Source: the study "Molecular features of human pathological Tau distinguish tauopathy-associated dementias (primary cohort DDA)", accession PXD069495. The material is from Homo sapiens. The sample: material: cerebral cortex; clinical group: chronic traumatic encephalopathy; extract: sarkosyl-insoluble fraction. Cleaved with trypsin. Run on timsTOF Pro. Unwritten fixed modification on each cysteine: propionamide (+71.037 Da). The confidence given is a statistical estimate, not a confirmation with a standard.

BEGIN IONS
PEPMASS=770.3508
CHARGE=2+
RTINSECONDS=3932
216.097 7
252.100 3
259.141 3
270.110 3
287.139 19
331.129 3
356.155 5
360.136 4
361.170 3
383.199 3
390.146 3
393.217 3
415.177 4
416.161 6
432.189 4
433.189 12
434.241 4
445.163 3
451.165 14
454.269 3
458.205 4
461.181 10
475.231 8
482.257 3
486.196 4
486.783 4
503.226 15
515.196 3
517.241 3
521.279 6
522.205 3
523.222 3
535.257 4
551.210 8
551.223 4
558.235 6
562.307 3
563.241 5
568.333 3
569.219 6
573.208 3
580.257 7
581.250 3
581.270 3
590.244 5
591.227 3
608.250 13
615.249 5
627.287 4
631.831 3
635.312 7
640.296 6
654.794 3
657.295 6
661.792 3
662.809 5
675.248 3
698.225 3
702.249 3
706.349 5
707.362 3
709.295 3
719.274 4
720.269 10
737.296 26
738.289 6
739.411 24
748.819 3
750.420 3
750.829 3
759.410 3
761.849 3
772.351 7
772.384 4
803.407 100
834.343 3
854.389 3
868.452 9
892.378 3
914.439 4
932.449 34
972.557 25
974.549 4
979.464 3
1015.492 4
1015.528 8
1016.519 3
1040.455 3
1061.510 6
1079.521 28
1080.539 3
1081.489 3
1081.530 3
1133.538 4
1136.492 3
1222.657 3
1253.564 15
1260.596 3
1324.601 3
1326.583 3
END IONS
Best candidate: TNACFEPANQM(ox)VK, 99%
Formula: C64H102N18O22S2 | Theoretical neutral mass: 1538.6857 Da | Precursor error: +0.8 ppm | Matched intensity: 60% | Backbone bonds with an ion: 9 of 12 | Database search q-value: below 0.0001 | Precursor neutral mass: 1538.687 Da | Peptide ends: one end was not made by the enzyme | Residues whose order the peaks leave open: T1-N2, M11-K13
Assigned peaks:
| m/z | ion |
|---|---|
| 393.22 | y3+ |
| 521.28 | y4+ |
| 635.31 | y5+ |
| 706.35 | y6+ |
| 803.41 | y7+ |
| 932.45 | y8+ |
| 1079.52 | y9+ |
| 1253.56 | y10+ |
| 627.29 | y10++ |
| 1324.60 | y11+ |
| 662.81 | y11++ |
| 216.10 | b2+ |
| 287.14 | b3+ |
| 461.18 | b4+ |
| 608.25 | b5+ |
| 737.30 | b6+ |
| 834.34 | b7+ |
| 739.41 | y7-CH4SO+ |
| 868.45 | y8-CH4SO+ |
| 914.44 | y8-H2O+ |
| 1061.51 | y9-H2O+ |
| 1260.60 | y11-CH4SO+ |
| 270.11 | b3-NH3+ |
| 590.24 | b5-H2O+ |
| 591.23 | b5-NH3+ |
| 719.27 | b6-H2O+ |
| 720.27 | b6-NH3+ |
| 259.14 | a3+ |
| 433.19 | a4+ |
| 580.26 | a5+ |
| 709.30 | a6+ |
| 360.14 | int(NAC) |
| 390.15 | int(NQM(ox)) |
| 451.17 | int(CFE) |
| 522.21 | int(ACFE) |
| 558.24 | int(PANQM(ox)) |